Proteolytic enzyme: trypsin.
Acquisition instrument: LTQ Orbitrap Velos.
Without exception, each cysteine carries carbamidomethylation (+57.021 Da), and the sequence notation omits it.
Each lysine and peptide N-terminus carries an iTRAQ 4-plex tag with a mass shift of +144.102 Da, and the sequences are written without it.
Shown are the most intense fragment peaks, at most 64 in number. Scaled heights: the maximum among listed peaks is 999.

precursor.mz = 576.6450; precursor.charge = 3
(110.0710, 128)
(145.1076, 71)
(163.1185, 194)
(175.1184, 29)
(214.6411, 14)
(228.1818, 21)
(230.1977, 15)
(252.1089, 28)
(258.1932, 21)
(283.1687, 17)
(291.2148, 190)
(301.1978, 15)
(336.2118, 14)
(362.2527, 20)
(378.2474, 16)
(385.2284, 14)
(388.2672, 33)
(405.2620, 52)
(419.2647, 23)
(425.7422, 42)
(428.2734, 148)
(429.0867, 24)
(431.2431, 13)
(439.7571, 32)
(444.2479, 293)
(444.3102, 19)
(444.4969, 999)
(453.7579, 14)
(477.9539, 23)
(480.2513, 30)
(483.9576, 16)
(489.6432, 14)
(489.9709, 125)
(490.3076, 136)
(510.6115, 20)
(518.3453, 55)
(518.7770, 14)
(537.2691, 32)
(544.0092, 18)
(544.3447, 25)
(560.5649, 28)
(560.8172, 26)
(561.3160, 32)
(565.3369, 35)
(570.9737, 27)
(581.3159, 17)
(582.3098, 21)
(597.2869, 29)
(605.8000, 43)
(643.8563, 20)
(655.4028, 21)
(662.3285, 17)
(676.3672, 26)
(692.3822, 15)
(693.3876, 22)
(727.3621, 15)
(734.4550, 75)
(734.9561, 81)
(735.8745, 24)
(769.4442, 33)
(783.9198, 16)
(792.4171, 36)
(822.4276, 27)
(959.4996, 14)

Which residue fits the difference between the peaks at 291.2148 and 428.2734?
Delta = 137.0586; match: histidine (H) (residue mass 137.0589).

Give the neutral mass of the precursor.
(m/z − 1.00728) × 3 = 1726.913 Da.

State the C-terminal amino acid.
The residue is lysine (K).

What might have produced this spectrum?
#1 LFIHNHEQHHK (prob. 90%)

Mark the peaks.
110.0710 = immonium H, 145.1076 = whole tag, 214.6411 = y2²⁺, 230.1977 = a1, 258.1932 = b1, 283.1687 = y3²⁺, 291.2148 = y1, 385.2284 = b5²⁺, 405.2620 = b2, 428.2734 = y2, 453.7579 = b6²⁺, 480.2513 = y6²⁺, 518.3453 = b3, 537.2691 = y7²⁺, 565.3369 = y3, 570.9737 = precursor-NH3³⁺, 582.3098 = b8²⁺, 597.2869 = y8-NH3²⁺, 605.8000 = y8²⁺, 655.4028 = b4, 662.3285 = y9²⁺, 676.3672 = y4-NH3, 693.3876 = y4, 727.3621 = y10-NH3²⁺, 735.8745 = y10²⁺, 769.4442 = b5, 822.4276 = y5, 959.4996 = y6

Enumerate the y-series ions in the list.
y1, y2, y3, y4, y5, y6, y7, y8, y9 and y10.

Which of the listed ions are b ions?
b1, b2, b3, b4, b5, b6 and b8.

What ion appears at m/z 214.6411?
m/z 214.6411 is identified as y2²⁺, representing the last 2 residues (HK), charge 2+.

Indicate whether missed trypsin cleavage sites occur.
No.